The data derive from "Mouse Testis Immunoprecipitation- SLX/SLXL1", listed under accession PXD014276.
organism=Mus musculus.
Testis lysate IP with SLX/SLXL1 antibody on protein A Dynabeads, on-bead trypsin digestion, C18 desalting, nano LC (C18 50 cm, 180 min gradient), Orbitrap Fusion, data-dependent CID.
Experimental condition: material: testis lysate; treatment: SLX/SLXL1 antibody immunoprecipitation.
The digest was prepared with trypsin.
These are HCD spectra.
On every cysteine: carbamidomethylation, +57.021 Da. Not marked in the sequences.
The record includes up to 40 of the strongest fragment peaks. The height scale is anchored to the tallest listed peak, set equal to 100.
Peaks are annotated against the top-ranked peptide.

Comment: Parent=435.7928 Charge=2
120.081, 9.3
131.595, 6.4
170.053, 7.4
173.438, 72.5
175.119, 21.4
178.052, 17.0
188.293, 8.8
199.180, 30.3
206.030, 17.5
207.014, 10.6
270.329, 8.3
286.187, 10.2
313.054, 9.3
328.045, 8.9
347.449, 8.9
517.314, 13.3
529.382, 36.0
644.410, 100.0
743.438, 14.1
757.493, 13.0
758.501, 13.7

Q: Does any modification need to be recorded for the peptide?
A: No, none.

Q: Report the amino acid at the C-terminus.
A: Arginine, symbol R.

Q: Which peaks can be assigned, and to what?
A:
175.119 → y1
529.382 → y4
644.410 → y5
757.493 → y6
286.187 → y2-NH3
199.180 → a2

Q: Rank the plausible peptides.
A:
1. LIDILKR (confidence 0.98)

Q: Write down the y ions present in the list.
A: y1, y4, y5 and y6.

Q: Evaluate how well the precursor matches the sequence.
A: The theoretical value, m/z 435.7922, yields a relative error of +1.4 ppm.